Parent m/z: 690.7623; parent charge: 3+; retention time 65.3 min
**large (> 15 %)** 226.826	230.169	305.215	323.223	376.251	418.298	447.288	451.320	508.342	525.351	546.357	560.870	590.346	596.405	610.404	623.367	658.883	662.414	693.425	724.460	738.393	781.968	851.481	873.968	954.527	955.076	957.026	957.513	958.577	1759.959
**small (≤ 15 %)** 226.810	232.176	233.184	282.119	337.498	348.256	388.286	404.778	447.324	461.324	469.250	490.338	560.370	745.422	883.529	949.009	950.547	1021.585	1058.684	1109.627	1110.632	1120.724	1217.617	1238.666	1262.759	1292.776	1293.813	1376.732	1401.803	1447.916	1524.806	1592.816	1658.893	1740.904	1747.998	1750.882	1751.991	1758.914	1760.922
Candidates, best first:
- [TMTpro]-AK[TMTpro]LQAVLDN[Deamidated]GK[TMTpro] [99%]
Modifications: a TMTpro tag on the N-terminus, a TMTpro tag on K2, deamidation on N9 and a TMTpro tag on K11 | Elemental formula: C74[13C]21H163N17[15N]6O26 | Monoisotopic mass: 2069.2666 Da | Error: -0.8 ppm | Explained intensity: 44% | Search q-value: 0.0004 | Measured neutral mass: 2069.265 Da
Peaks accounted for:
ion	m/z
whole tag	305.215
a1	348.256
b1	376.251
b2 2+	404.778
y1	451.320
b3 2+	461.324
y2	508.342
b4 2+	525.351
b5 2+	560.870
b6 2+	610.404
y3	623.367
b8 2+	724.460
y4	738.393
b9 2+	781.968
y5	851.481
y6	950.547
y7	1021.585
b5	1120.724
b8	1447.916

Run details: Enzymatic digestion was performed using trypsin. Source instrument: Orbitrap Fusion Lumos.